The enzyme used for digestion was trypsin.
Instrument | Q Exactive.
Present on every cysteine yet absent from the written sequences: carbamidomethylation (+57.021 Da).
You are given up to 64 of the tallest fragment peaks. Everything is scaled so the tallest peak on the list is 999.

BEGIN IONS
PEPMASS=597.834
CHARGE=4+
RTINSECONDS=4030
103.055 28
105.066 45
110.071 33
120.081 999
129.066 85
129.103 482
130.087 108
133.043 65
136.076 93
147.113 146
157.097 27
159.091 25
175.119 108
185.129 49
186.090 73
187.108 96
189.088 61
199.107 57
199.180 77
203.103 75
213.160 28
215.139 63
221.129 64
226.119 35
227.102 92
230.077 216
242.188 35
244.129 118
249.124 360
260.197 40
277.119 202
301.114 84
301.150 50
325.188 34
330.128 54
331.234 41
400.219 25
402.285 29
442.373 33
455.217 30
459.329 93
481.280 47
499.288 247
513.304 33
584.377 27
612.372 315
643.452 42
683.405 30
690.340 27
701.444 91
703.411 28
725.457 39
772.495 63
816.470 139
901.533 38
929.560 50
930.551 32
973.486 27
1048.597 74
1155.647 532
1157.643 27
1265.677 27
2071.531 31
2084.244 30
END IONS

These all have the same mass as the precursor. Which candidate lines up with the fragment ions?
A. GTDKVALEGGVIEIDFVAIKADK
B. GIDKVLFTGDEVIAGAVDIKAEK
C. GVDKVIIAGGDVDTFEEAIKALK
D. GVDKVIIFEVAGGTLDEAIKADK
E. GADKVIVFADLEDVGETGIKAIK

C, namely GVDKVIIAGGDVDTFEEAIKALK. b and y ions matched: 1 for A, 3 for B, 13 for C, 6 for D and 6 for E.

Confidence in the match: 99%
Fragment annotation:
* 120.081 = imm F
* 129.066 = internal AG
* 129.103 = a2
* 130.087 = y1-NH3
* 147.113 = y1
* 157.097 = b2
* 185.129 = internal IA
* 213.160 = internal VI
* 221.129 = internal TF-CO
* 230.077 = internal GGD
* 242.188 = y2-H2O
* 244.129 = a3
* 249.124 = internal TF
* 260.197 = y2
* 301.114 = internal AGGD
* 330.128 = internal DVD
* 331.234 = y3
* 400.219 = b4
* 459.329 = y4
* 481.280 = b5-H2O
* 499.288 = b5
* 584.377 = a6
* 612.372 = b6
* 643.452 = y6
* 725.457 = b7
* 772.495 = y7
* 901.533 = y8
* 1048.597 = y9
* 1157.643 = y22-NH3++
Probably co-isolated: FEISCPELDWLVKR, 3+, precursor 597.98. Ions: y1 175.119, b2 277.119, y3 402.285, y5 701.444, y6 816.470, y7 929.560, y9 1155.647